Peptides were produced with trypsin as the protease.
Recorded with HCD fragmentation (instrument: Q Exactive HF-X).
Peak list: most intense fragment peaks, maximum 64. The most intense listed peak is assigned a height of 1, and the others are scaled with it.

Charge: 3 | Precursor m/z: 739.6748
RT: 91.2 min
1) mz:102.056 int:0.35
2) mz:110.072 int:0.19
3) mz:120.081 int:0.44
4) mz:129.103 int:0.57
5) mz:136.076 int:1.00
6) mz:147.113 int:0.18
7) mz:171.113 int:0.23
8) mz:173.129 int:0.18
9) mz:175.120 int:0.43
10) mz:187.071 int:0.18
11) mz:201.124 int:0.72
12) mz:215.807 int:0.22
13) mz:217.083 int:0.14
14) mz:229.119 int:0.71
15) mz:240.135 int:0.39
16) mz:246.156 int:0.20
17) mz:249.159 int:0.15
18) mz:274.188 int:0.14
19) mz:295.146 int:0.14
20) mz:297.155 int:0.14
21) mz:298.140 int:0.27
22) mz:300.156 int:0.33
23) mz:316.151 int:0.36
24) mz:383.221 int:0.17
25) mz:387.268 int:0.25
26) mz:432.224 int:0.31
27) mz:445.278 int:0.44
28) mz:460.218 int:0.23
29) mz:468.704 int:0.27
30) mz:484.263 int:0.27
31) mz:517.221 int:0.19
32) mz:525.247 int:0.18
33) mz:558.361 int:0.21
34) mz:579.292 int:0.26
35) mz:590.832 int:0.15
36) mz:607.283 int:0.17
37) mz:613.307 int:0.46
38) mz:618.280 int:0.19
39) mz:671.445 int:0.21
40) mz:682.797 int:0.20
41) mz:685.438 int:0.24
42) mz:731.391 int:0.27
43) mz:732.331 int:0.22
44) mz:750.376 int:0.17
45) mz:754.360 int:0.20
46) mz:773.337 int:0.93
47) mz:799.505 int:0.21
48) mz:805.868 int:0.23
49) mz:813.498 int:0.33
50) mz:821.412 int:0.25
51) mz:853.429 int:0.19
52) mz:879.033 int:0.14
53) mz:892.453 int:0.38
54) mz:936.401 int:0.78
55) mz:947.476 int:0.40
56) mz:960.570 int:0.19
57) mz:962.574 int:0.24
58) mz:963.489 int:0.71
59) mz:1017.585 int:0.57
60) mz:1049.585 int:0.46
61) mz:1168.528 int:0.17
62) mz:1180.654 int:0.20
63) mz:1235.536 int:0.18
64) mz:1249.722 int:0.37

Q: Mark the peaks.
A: y1 175.120 | y2 246.156 | y3 383.221 | y4 484.263 | y5 613.307 | y6 773.337 | y7 936.401 | y7(2+) 468.704 | y8(2+) 525.247 | y10 1235.536 | y10(2+) 618.280 | y11(2+) 682.797 | y12(2+) 732.331 | y13(2+) 805.868 | b2 240.135 | b3 297.155 | b4 460.218 | b5 607.283 | b6 754.360 | b7 853.429 | b10 1168.528 | b5-H2O(2+) 295.146 | a4 432.224 | a5 579.292 | internal EG 187.071 | internal GEL 300.156 | E immonium 102.056 | H immonium 110.072 | F immonium 120.081 | Y immonium 136.076

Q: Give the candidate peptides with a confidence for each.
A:
1. [-17.0265]-QKGYFFVEGELYC[+57.0215]ETHAR (confidence 99%)
Probably co-isolated: VESLSYQLLGLQK, charge 2, m/z 739.42; its peaks: y1 147.113 | b2 229.119 | b3 316.151 | y4 445.278 | y5 558.361 | y6 671.445 | y7 799.505 | y8 962.574 | y11 1249.722